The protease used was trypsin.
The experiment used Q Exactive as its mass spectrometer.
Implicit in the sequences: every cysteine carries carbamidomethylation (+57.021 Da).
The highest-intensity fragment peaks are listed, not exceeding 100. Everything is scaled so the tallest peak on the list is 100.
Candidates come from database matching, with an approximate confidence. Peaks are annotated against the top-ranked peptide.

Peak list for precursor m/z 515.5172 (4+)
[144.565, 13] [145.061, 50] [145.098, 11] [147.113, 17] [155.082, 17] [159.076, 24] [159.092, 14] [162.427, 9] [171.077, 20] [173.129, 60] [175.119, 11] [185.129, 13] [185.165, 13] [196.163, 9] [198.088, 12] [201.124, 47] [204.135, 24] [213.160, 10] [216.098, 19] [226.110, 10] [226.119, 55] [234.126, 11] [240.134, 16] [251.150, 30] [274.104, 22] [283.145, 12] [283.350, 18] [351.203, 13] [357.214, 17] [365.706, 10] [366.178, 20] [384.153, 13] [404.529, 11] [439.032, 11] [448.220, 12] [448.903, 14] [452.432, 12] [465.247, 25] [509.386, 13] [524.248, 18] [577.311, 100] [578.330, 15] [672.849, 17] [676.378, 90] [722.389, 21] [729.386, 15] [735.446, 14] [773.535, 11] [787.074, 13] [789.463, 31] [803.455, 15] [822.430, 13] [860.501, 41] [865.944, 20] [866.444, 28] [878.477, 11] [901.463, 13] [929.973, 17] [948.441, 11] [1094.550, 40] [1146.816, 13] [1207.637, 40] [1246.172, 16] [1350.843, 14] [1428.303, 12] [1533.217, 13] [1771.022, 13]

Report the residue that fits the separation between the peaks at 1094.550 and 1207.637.
Subtraction gives 113.087, which matches the residue mass of leucine or isoleucine (L/I) (113.084).

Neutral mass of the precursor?
Taking the proton mass 1.00728 off the m/z and then multiplying by 4 gives 2058.040 Da.

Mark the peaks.
* 147.113 = y1 +K
* 204.135 = y2 +G
* 351.203 = y3 +F
* 465.247 = y4 +N
* 578.330 = y5 +I
* 878.477 = y8 +GDK
* 1094.550 = y10 +SE
* 1207.637 = y11 +L
* 672.849 = y12++ +H
* 448.903 = y12+++
* 729.386 = y13++ +I
* 822.430 = y15++ +AD
* 865.944 = y16++ +S
* 901.463 = y17++ +A
* 929.973 = y18++ +G
* 201.124 = b2 +LS
* 448.220 = y4-NH3
* 240.134 = b3-H2O
* 173.129 = a2
* 198.088 = int(SGA-H2O)
* 216.098 = int(SGA)
* 274.104 = int(SAD)
* 357.214 = int(DKI)
* 366.178 = int(DIH)
* 866.444 = y16++ iso1

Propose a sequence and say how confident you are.
LSGASADIHLSEGDKINFGK 99%

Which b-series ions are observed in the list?
b2.

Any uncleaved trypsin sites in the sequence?
Cleavage was missed after K15, for a total of 1.

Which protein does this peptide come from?
Persulfide dioxygenase ETHE1, mitochondrial (ethe1, A0A8P4KDW4), residues 148 to 167.

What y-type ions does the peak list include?
y1, y2, y3, y4, y5, y8, y10, y11, y12, y13, y15, y16, y17 and y18.